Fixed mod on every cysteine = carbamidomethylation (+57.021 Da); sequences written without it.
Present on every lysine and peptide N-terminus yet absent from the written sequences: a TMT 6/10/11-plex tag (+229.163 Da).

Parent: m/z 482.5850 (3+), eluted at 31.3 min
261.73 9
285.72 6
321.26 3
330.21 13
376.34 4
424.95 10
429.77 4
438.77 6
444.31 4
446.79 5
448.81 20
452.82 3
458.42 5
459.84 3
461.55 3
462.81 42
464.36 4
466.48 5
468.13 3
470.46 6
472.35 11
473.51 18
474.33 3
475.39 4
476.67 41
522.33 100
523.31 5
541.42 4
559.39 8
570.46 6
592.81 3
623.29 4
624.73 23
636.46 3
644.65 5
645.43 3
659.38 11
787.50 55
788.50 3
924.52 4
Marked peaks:
y4 522.33
y4²⁺ 261.73
y5 659.38
y5²⁺ 330.21
b2 472.35
b3 559.39
b5 787.50
b6 924.52
b6²⁺ 462.81
b8²⁺ 592.81
b9²⁺ 636.46
b3-H2O 541.42
prec-H2O³⁺ 476.67
y4 iso1 523.31
b5 iso1 788.50
Matches: {"IESPMHPYSR": "99%"}
Mods: only the fixed ones | Error: -0.3 ppm | Explained intensity: 66% | Bonds covered: 6 of 9 | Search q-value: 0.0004 | Residues the ladder does not order: I1-E2, P4-M5, P7-Y8

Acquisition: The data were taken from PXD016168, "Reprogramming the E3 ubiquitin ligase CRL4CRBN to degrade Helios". Species sampled: Homo sapiens. Sample details: run type: fraction series; strain: Jurkat; material: cells; health: T-cell acute lymphoblastic leukemia cell line; time: 4 hours; tmt channels: vehicle (DMSO) x3, ALV1 1 µM, ALV2 1 µM; fraction: 22. Digest: trypsin. Setup: Orbitrap Fusion Lumos, CID. The fragment scans are low resolution (about ±0.5 m/z).